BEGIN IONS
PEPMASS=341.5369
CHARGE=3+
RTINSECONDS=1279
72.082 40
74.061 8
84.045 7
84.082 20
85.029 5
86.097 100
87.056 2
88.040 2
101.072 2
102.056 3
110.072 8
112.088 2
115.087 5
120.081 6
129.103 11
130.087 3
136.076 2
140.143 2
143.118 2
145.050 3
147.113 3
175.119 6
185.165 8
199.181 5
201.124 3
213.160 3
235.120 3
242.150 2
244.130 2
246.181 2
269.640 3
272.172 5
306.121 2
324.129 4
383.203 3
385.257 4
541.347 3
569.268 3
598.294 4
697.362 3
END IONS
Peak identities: imm V at 72.082; y1 2+ at 74.061; imm Q-NH3 at 84.045; imm K-NH3 at 84.082; imm L/I at 86.097; imm D at 88.040; imm Q at 101.072; imm H at 110.072; y1-H2O at 129.103; y1-NH3 at 130.087; y1 at 147.113; a2 at 185.165; b2 at 213.160; internal ADH at 324.129; y5 at 598.294; y6 at 697.362
Plausible peptides:
- VLIVADHQK | 50%
- anything else | 50%

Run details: Enzyme: trypsin. Spectra were acquired by HCD fragmentation; the instrument was Q Exactive HF.